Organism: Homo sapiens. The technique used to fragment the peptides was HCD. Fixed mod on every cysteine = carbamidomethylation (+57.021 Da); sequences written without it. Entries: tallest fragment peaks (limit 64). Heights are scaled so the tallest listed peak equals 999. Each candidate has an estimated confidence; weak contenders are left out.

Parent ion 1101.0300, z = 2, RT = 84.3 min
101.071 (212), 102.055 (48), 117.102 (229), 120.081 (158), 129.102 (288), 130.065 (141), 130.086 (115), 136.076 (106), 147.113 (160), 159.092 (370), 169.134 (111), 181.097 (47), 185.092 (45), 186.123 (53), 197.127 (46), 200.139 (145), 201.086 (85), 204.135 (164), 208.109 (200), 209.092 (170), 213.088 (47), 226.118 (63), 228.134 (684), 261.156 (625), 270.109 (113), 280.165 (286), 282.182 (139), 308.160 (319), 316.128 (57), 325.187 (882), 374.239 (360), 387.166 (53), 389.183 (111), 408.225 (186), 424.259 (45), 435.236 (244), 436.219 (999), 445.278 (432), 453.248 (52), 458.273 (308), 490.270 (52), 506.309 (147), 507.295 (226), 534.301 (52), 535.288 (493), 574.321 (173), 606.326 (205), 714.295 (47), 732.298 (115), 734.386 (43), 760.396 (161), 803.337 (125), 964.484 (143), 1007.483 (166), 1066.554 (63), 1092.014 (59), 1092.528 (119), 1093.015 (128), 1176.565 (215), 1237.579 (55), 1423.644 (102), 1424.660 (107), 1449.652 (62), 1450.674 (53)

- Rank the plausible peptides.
  QPVQVAEGSEPDGFWEALGGK
Confidence: firm, 99%

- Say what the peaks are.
  147.11	y1
204.14	y2
261.16	y3
374.24	y4
445.28	y5
574.32	y6
760.40	y7
964.48	y9
1176.57	y11
1449.65	y14
226.12	b2
325.19	b3
453.25	b4
1237.58	b12
129.10	y1-H2O
130.09	y1-NH3
186.12	y2-H2O
208.11	b2-H2O
209.09	b2-NH3
308.16	b3-NH3
435.24	b4-H2O
436.22	b4-NH3
534.30	b5-H2O
535.29	b5-NH3
606.33	b6-NH3
734.39	b7-H2O
1007.48	b10-H2O
1423.64	b14-H2O
101.07	a1
1092.01	p-H2O(2+)
1092.53	p-NH3(2+)
169.13	int PV-CO
185.09	int PD-CO
197.13	int PV
200.14	int VQ-CO
201.09	int AE
213.09	int PD
228.13	int VQ
270.11	int PDG
316.13	int WE
387.17	int WEA
732.30	int PDGFWE
102.06	immonium E
120.08	immonium F
159.09	immonium W